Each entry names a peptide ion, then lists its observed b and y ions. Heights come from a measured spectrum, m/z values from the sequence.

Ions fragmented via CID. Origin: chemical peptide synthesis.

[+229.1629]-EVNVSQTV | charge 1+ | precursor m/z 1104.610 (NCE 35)
886.483;100.0 [b6]
987.531;100.0 [b7]
671.393;96.0 [b4]
572.324;75.0 [b3]
758.425;45.0 [b5]
458.281;29.0 [b2]
359.213;18.0 [b1]
647.336;9.0 [y6]
746.404;6.0 [y7]

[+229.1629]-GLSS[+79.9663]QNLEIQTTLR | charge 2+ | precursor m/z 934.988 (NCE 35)
896.408;100.0 [b6]
860.484;68.0 [y7]
731.441;57.0 [y6]
1215.669;36.0 [y10]
973.568;30.0 [y8]
1138.534;28.0 [b8]
400.276;24.0 [b2]
618.357;20.0 [y5]
487.308;19.0 [b3]
490.298;19.0 [y4]
1251.618;19.0 [b9]
782.365;18.0 [b5]
1087.611;18.0 [y9]
1009.492;16.0 [b7]
691.837;13.0 [y11 2+]
1379.677;11.0 [b10]
654.306;10.0 [b4]
1382.667;10.0 [y11]
1694.856;10.0 [b13]
287.192;8.0 [b1]
544.309;8.0 [y9 2+]
735.353;8.0 [y12 2+]
430.745;7.0 [y7 2+]
389.251;6.0 [y3]
608.338;6.0 [y10 2+]
1469.700;4.0 [y12]
1480.725;3.0 [b11]
288.203;2.0 [y2]
1582.784;2.0 [y13]

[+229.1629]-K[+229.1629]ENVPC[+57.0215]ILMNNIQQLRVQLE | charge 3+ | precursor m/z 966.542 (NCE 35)
1127.626;100.0 [b15 2+]
706.920;98.0 [b8 2+]
886.484;86.5 [b11 2+]
1205.677;86.5 [b16 2+]
929.582;75.0 [b4]
1255.211;69.2 [b17 2+]
650.378;63.5 [b7 2+]
943.026;61.5 [b12 2+]
772.441;55.8 [b9 2+]
829.462;55.8 [b10 2+]
1013.574;53.8 [y8]
593.836;48.1 [b6 2+]
644.373;48.1 [y5]
885.515;48.1 [y7]
1071.084;48.1 [b14 2+]
1007.055;44.2 [b13 2+]
1319.240;38.5 [b18 2+]
830.514;32.7 [b3]
1354.744;32.7 [y11]
757.457;28.8 [y6]
936.495;28.8 [y15 2+]
465.295;26.9 [b4 2+]
1485.784;23.1 [y12]
1240.701;19.2 [y10]
1126.658;15.4 [y9]
415.760;13.5 [b3 2+]
1299.750;13.5 [b7]
716.471;11.5 [b2]
985.022;9.6 [y16 2+]
1598.868;9.6 [y13]
358.739;7.7 [b2 2+]
587.428;7.7 [b1]
1186.665;7.7 [b6]
1412.834;7.7 [b8]
677.875;5.8 [y11 2+]
743.396;5.8 [y12 2+]
1375.782;5.8 [b19 2+]
389.203;3.8 [y3]
513.821;3.8 [b5 2+]
799.938;3.8 [y13 2+]
1026.635;3.8 [b5]
1091.577;3.8 [y18 2+]
1156.099;3.8 [y19 2+]
1543.874;3.8 [b9]
1657.917;3.8 [b10]
1969.036;3.8 [y16]
294.218;1.9 [b1 2+]
488.271;1.9 [y4]
1711.952;1.9 [y14]

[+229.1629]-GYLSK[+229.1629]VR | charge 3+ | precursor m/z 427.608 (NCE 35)
563.339;100.0 [b3]
504.318;79.0 [b5 2+]
553.852;66.0 [b6 2+]
175.119;16.0 [y1]
450.255;10.0 [b2]
416.284;5.0 [y5 2+]
316.226;3.0 [y3 2+]
497.816;3.0 [y6 2+]
287.192;2.0 [b1]
359.742;2.0 [y4 2+]
274.187;1.0 [y2]
650.371;1.0 [b4]

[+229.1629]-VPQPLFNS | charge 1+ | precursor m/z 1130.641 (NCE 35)
802.409;100.0 [y7]
577.298;67.0 [y5]
911.555;25.0 [b6]
1025.598;24.0 [b7]
554.350;23.0 [b3]
764.487;16.0 [b5]
329.239;4.0 [b1]
367.161;2.0 [y3]
651.403;2.0 [b4]
705.357;1.0 [y6]

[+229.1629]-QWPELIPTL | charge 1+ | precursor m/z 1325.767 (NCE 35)
996.572;100.0 [b6]
883.488;41.0 [b5]
544.308;11.0 [b2]
770.403;11.0 [b4]
968.545;11.0 [y8]
1194.672;4.0 [b8]
782.466;1.0 [y7]

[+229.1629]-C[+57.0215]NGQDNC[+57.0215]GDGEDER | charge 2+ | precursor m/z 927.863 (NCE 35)
605.253;100.0 [y5]
804.351;98.0 [b5]
1250.473;92.0 [b9]
1051.375;69.0 [y9]
1551.564;58.0 [b12]
304.162;46.0 [y2]
689.324;18.0 [b4]
1078.424;10.0 [b7]
1680.606;9.0 [b13]
1166.401;8.0 [y10]
1436.537;8.0 [b11]
777.301;7.0 [y7]
419.188;6.0 [y3]
1351.482;6.0 [y12]
390.201;5.0 [b1]
1135.446;5.0 [b8]
1465.524;5.0 [y13]
504.244;3.0 [b2]
561.265;3.0 [b3]
733.266;2.0 [y13 2+]
548.231;1.0 [y4]
647.734;1.0 [y11 2+]

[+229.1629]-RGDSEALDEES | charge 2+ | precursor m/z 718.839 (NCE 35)
537.275;100.0 [b8 2+]
666.317;50.0 [b10 2+]
601.796;26.0 [b9 2+]
558.320;13.0 [b3]
479.761;8.0 [b7 2+]
774.394;6.0 [b5]
423.219;5.0 [b6 2+]
958.516;5.0 [b7]
1073.542;5.0 [b8]
387.701;4.0 [b5 2+]
845.431;4.0 [b6]
386.271;3.0 [b1]
645.352;2.0 [b4]
879.358;2.0 [y8]
1202.585;2.0 [b9]
592.246;1.0 [y5]
663.283;1.0 [y6]

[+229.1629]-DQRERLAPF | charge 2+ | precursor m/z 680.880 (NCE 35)
508.785;100.0 [y8 2+]
549.815;17.0 [b7 2+]
345.197;15.0 [b1]
598.341;12.0 [b8 2+]
603.361;12.0 [y5]
1016.564;9.0 [y8]
457.754;6.0 [b5 2+]
263.139;5.0 [y2]
758.399;5.0 [b4]
473.256;3.0 [b2]
514.296;3.0 [b6 2+]
629.357;3.0 [b3]
732.404;3.0 [y6]

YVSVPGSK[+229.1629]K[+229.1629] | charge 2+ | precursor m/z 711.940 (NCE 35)
487.824;100.0 [y5 2+]
974.640;78.0 [y5]
580.874;39.0 [y7 2+]
537.358;17.0 [y6 2+]
350.171;7.0 [b3]
263.139;6.0 [b2]
690.346;6.0 [b7]
376.276;5.0 [y1]
877.587;5.0 [y4]
630.408;4.0 [y8 2+]
1160.740;4.0 [y7]
820.566;3.0 [y3]
1047.604;3.0 [b8]
439.297;2.0 [y4 2+]
733.534;1.0 [y2]
1073.708;1.0 [y6]

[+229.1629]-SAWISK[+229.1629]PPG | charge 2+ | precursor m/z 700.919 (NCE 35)
566.350;100.0 [b6 2+]
1131.693;20.0 [b6]
574.319;18.0 [b3]
774.435;16.0 [b5]
270.145;13.0 [y3]
827.519;11.0 [y6]
714.435;10.0 [y5]
388.239;9.0 [b2]
614.876;9.0 [b7 2+]
627.403;9.0 [y4]
1013.598;8.0 [y7]
317.202;5.0 [b1]
1084.635;4.0 [y8]
542.821;1.0 [y8 2+]
1228.745;1.0 [b7]

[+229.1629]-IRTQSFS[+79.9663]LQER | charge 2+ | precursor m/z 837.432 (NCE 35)
815.494;100.0 [b5]
545.304;47.0 [y4]
750.376;29.0 [b10 2+]
728.462;26.0 [b4]
1499.746;23.0 [b10]
946.403;17.0 [y7]
432.220;16.0 [y3]
499.355;16.0 [b2]
712.303;16.0 [y5]
962.562;16.0 [b6]
473.705;12.0 [y7 2+]
600.403;12.0 [b3]
1175.509;12.0 [y9]
666.309;10.0 [y10 2+]
1129.560;10.0 [b7]
343.254;9.0 [b1]
565.284;9.0 [b7 2+]
621.826;8.0 [b8 2+]
685.855;7.0 [b9 2+]
1370.703;7.0 [b9]
304.162;6.0 [y2]
481.785;5.0 [b6 2+]
588.258;5.0 [y9 2+]
1242.645;5.0 [b8]
430.189;3.0 [y6 2+]
859.371;3.0 [y6]
1331.610;3.0 [y10]
537.734;2.0 [y8 2+]
1074.462;2.0 [y8]

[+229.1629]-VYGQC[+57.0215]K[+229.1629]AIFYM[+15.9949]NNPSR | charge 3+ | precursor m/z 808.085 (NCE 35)
689.899;100.0 [b8 2+]
763.434;100.0 [b9 2+]
633.357;75.0 [b7 2+]
1047.509;50.0 [y15 2+]
597.839;25.0 [b6 2+]
844.965;25.0 [b10 2+]
1032.526;25.0 [b13 2+]

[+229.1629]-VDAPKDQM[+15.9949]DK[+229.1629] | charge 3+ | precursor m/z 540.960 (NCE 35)
515.303;100.0 [b3]
444.266;95.0 [b2]
589.308;86.0 [y8 2+]
491.303;85.0 [y2]
376.276;78.0 [y1]
428.242;64.0 [b6 2+]
492.272;43.0 [b7 2+]
638.338;42.0 [y3]
623.303;36.0 [b9 2+]
740.450;36.0 [b5]
553.789;27.0 [y7 2+]
855.477;27.0 [b6]
505.263;18.0 [y6 2+]
441.215;17.0 [y5 2+]
881.424;16.0 [y5]
766.397;13.0 [y4]
329.239;12.0 [b1]
612.355;12.0 [b4]
646.821;12.0 [y9 2+]
383.702;9.0 [y4 2+]
370.729;8.0 [b5 2+]
565.789;5.0 [b8 2+]
319.673;4.0 [y3 2+]
246.155;3.0 [y2 2+]
188.642;2.0 [y1 2+]